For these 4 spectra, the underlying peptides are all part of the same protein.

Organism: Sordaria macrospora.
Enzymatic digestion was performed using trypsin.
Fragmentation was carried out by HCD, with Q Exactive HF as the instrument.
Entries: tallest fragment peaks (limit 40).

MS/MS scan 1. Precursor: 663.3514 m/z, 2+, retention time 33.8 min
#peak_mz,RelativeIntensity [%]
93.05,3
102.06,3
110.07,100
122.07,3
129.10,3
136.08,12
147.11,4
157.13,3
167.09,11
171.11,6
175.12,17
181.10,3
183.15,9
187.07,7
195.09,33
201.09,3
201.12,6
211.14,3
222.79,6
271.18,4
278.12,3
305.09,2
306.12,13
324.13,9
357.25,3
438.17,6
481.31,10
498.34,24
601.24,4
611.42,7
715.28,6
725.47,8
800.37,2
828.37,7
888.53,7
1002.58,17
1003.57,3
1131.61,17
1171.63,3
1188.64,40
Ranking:
1. HGENYNIPLLR (very high, 99%)
Explained peaks: {"175.12": "y1", "498.34": "y4", "611.42": "y5", "725.47": "y6", "888.53": "y7", "1002.58": "y8", "1131.61": "y9", "1188.64": "y10", "195.09": "b2", "324.13": "b3", "438.17": "b4", "601.24": "b5", "715.28": "b6", "828.37": "b7", "271.18": "y2-NH3", "481.31": "y4-NH3", "306.12": "b3-H2O", "167.09": "a2", "800.37": "a7", "183.15": "internal IP-CO", "187.07": "internal GE", "211.14": "internal IP", "278.12": "internal NY", "102.06": "imm E", "110.07": "imm H", "136.08": "imm Y"}

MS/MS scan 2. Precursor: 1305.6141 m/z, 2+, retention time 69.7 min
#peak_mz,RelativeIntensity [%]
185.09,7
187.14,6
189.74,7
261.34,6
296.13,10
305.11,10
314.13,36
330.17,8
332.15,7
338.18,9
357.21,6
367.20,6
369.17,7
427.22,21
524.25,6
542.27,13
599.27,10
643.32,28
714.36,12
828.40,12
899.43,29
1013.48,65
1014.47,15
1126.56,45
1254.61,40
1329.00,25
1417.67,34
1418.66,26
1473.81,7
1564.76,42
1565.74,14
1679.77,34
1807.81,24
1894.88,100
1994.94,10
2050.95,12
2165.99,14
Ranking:
1. ETTIDGVSQDFYQLNANATGFYR (very high, 99%)
Explained peaks: {"338.18": "y2", "542.27": "y4", "643.32": "y5", "714.36": "y6", "828.40": "y7", "899.43": "y8", "1013.48": "y9", "1126.56": "y10", "1254.61": "y11", "1417.67": "y12", "1564.76": "y13", "1679.77": "y14", "1807.81": "y15", "1894.88": "y16", "2050.95": "y18", "2165.99": "y19", "332.15": "b3", "314.13": "b3-H2O", "427.22": "b4-H2O", "599.27": "b6-H2O"}

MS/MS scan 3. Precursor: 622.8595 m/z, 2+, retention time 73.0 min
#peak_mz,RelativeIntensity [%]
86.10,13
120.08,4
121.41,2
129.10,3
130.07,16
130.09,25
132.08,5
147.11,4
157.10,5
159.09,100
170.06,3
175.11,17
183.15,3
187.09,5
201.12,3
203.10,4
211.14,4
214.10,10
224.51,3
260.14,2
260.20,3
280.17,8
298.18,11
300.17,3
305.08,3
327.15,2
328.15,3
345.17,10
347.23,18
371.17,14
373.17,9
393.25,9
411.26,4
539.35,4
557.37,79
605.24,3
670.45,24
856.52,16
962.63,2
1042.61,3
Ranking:
1. TTWWIPLSLK (very high, 99%)
Explained peaks: {"147.11": "y1", "260.20": "y2", "347.23": "y3", "557.37": "y5", "670.45": "y6", "856.52": "y7", "1042.61": "y8", "203.10": "b2", "129.10": "y1-H2O", "130.09": "y1-NH3", "539.35": "y5-H2O", "371.17": "b3-H2O", "175.11": "a2", "183.15": "internal IP-CO", "201.12": "internal LS", "211.14": "internal IP", "280.17": "internal PLS-H2O", "298.18": "internal PLS", "300.17": "internal WI", "345.17": "internal WW-CO", "373.17": "internal WW", "411.26": "internal IPLS", "86.10": "imm L/I", "159.09": "imm W"}

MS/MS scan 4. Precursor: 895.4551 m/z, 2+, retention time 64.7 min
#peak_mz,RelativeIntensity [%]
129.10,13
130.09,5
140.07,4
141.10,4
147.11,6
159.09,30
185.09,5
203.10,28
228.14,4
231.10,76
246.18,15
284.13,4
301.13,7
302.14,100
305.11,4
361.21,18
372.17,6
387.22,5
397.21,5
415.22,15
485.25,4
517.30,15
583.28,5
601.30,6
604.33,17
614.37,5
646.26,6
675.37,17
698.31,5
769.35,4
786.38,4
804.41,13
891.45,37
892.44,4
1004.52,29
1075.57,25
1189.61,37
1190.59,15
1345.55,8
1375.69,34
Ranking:
1. TEALWNALSEASGVDVK (very high, 99%)
Explained peaks: {"147.11": "y1", "246.18": "y2", "361.21": "y3", "517.30": "y5", "604.33": "y6", "675.37": "y7", "804.41": "y8", "891.45": "y9", "1004.52": "y10", "1075.57": "y11", "1189.61": "y12", "1375.69": "y13", "231.10": "b2", "302.14": "b3", "415.22": "b4", "601.30": "b5", "786.38": "b7", "129.10": "y1-H2O", "130.09": "y1-NH3", "284.13": "b3-H2O", "397.21": "b4-H2O", "583.28": "b5-H2O", "698.31": "b6-NH3", "769.35": "b7-NH3", "203.10": "a2", "387.22": "a4", "301.13": "internal WN", "372.17": "internal WNA", "485.25": "internal ALWN", "159.09": "imm W"}

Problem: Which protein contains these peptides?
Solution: Leukotriene A-4 hydrolase homolog (SMACR_09169, A0A8S9A0X3).

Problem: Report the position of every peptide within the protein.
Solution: TEALWNALSEASGVDVK (579-595), TTWWIPLSLK (640-649), ETTIDGVSQDFYQLNANATGFYR (666-688), HGENYNIPLLR (793-803).

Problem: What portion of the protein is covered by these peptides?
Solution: Sequence coverage: 61/1022 residues, 6%.